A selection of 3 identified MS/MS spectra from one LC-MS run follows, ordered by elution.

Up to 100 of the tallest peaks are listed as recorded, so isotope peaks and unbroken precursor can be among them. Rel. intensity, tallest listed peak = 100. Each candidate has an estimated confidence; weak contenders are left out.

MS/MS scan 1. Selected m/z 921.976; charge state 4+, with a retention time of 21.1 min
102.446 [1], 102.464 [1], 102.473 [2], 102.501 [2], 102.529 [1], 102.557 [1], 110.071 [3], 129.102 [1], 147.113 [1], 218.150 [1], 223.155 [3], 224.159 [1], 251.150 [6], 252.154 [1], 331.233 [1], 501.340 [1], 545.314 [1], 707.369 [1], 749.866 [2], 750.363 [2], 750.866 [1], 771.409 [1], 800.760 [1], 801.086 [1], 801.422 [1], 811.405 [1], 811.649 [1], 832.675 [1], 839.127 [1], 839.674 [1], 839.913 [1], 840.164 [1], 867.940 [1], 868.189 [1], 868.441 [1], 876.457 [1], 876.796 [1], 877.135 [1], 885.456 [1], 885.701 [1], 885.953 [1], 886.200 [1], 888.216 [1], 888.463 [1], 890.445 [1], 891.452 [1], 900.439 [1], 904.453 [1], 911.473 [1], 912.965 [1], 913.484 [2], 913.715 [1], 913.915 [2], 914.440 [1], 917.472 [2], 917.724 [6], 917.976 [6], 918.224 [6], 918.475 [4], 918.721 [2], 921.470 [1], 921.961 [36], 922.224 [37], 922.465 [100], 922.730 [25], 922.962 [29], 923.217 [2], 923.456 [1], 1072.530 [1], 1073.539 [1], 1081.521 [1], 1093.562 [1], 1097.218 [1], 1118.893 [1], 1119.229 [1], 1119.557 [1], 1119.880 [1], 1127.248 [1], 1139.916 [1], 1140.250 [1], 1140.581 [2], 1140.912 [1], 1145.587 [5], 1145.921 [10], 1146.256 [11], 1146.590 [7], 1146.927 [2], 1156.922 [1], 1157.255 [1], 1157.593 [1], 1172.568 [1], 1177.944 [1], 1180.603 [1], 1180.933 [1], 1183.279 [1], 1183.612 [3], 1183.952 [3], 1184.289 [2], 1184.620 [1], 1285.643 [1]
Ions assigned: 147.113 -> y1; 218.150 -> y2; 331.233 -> y3; 501.340 -> y5; 1172.568 -> y11; 1285.643 -> y12; 707.369 -> y13++; 811.405 -> y15++; 839.913 -> y16++; 890.445 -> y17++; 1072.530 -> y20++; 1145.587 -> y31+++; 1183.279 -> y32+++; 251.150 -> b2; 771.409 -> b13++; 800.760 -> b21+++; 876.457 -> b23+++; 1118.893 -> b30+++; 129.102 -> y1-H2O; 223.155 -> a2; 917.472 -> precursor-H2O++++; 917.724 -> precursor-NH3++++; 110.071 -> imm(H); 224.159 -> a2 M+1; 252.154 -> b2 M+1; 876.796 -> b23+++ M+1; 877.135 -> b23+++ M+2; 917.976 -> precursor-NH3++++ M+1; 918.224 -> precursor-NH3++++ M+2; 918.475 -> precursor-NH3++++ M+3; 1119.229 -> b30+++ M+1; 1119.557 -> b30+++ M+2; 1145.921 -> y31+++ M+1; 1146.256 -> y31+++ M+2; 1146.590 -> y31+++ M+3; 1183.612 -> y32+++ M+1; 1183.952 -> y32+++ M+2; 1184.289 -> y32+++ M+3
Likeliest peptide: HLGTSQIYLKREDLNHTGAHKLNHCMGEGLLAK [probable]
Calculated monoisotopic mass: 3683.8777 Da
Explained intensity: 25%
Taxon: Akkermansia muciniphila
Order taken from the database: G3-D13, L14-H16, A19-H20, H24-E28, G29-L30

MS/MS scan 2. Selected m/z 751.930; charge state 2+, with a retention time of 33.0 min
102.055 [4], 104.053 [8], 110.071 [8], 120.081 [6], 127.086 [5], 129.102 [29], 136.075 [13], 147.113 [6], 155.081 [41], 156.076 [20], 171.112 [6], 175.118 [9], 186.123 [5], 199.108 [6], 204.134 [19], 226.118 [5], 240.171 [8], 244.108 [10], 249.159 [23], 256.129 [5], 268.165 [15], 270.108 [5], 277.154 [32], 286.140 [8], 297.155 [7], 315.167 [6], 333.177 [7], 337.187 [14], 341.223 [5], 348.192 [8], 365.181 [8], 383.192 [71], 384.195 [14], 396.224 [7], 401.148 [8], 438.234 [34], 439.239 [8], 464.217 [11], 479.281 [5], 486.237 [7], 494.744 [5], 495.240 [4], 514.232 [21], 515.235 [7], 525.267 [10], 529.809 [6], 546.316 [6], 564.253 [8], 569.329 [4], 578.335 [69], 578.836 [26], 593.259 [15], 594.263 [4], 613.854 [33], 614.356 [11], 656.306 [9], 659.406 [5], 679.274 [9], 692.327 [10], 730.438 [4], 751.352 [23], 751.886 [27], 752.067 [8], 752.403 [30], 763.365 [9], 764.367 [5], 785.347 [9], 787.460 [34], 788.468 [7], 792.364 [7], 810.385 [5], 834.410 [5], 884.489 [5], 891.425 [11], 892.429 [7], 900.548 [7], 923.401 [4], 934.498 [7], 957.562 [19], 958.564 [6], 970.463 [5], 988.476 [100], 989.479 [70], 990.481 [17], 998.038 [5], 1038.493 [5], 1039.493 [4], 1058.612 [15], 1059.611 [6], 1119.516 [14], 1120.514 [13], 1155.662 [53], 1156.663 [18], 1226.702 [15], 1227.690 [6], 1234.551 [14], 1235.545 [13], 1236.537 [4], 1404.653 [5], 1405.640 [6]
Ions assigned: 175.118 -> y1; 546.316 -> y4; 659.406 -> y5; 730.438 -> y6; 787.460 -> y7; 900.548 -> y8; 957.562 -> y9; 479.281 -> y9++; 1058.612 -> y10; 529.809 -> y10++; 1155.662 -> y11; 578.335 -> y11++; 1226.702 -> y12; 613.854 -> y12++; 277.154 -> b2; 348.192 -> b3; 569.329 -> y11-H2O++; 249.159 -> a2; 256.129 -> int. PTG; 136.075 -> imm(Y); 578.836 -> y11++ M+1; 614.356 -> y12++ M+1; 788.468 -> y7 M+1; 958.564 -> y9 M+1; 1059.611 -> y10 M+1; 1156.663 -> y11 M+1
Likeliest peptide: LYAPTGIGALWGKR [secure]
Calculated monoisotopic mass: 1501.8405 Da
Explained intensity: 31%
Taxon: Akkermansia muciniphila
Order taken from the database: L1-Y2, W11-K13

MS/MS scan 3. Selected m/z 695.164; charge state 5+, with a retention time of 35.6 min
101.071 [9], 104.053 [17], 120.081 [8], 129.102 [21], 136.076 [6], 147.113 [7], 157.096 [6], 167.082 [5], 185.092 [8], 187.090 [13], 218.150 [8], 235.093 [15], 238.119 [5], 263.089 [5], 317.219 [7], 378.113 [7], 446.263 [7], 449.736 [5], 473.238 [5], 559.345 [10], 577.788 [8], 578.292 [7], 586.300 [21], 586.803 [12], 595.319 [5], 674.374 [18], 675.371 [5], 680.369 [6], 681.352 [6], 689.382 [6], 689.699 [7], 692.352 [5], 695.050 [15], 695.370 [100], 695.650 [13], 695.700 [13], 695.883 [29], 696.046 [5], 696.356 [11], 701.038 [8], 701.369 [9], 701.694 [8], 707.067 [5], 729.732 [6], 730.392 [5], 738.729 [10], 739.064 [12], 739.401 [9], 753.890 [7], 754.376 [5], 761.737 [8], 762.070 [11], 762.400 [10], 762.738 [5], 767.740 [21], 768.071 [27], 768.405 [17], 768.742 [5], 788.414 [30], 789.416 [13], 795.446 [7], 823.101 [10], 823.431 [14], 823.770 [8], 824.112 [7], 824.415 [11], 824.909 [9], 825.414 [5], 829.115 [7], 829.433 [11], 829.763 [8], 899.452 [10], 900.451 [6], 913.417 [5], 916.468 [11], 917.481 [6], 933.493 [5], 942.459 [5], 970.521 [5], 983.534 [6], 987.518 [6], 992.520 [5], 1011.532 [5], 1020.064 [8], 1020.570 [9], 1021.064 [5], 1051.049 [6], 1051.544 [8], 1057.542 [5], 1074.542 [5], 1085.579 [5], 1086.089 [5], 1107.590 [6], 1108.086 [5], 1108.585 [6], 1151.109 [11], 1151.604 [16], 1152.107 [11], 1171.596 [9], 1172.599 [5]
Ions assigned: 147.113 -> y1; 218.150 -> y2; 317.219 -> y3; 446.263 -> y4; 559.345 -> y5; 674.374 -> y6; 788.414 -> y7; 916.468 -> y8; 987.518 -> y9; 1074.542 -> y10; 1171.596 -> y11; 586.300 -> y11++; 983.534 -> y19++; 263.089 -> b2; 378.113 -> b3; 753.890 -> b14++; 1051.049 -> b20++; 701.038 -> b20+++; 1107.590 -> b21++; 738.729 -> b21+++; 1151.109 -> b22++; 767.740 -> b22+++; 829.115 -> b24+++; 933.493 -> b27+++; 129.102 -> y1-H2O; 899.452 -> y8-NH3; 449.736 -> y8-H2O++; 577.788 -> y11-NH3++; 235.093 -> a2; 157.096 -> int. GV; 167.082 -> int. SP-H2O; 185.092 -> int. SP; 101.071 -> imm(Q); 104.053 -> imm(M); 120.081 -> imm(F); 578.292 -> y11-NH3++ M+1; 586.803 -> y11++ M+1; 701.369 -> b20+++ M+1; 739.064 -> b21+++ M+1; 739.401 -> b21+++ M+2; 768.071 -> b22+++ M+1; 768.405 -> b22+++ M+2; 768.742 -> b22+++ M+3; 789.416 -> y7 M+1; 900.451 -> y8-NH3 M+1; 1051.544 -> b20++ M+1; 1108.086 -> b21++ M+1; 1108.585 -> b21++ M+2; 1151.604 -> b22++ M+1; 1152.107 -> b22++ M+2; 1172.599 -> y11 M+1
Likeliest peptide: MMDWAGVKGLAAKFPVRGANLSPSAQNDLEVAK [secure]
Calculated monoisotopic mass: 3470.7803 Da
Explained intensity: 52%
Taxon: Akkermansia muciniphila
Order taken from the database: W4-F14, P15-N20

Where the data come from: This sample is of Akkermansia muciniphila ATCC BAA-835 origin. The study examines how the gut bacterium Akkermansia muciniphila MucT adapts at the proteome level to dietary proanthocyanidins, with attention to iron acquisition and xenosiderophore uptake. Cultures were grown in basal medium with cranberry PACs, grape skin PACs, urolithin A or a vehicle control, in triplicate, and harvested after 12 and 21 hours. Protein digestion was performed with trypsin. Instrument: Orbitrap Exploris 480; fragmentation: HCD.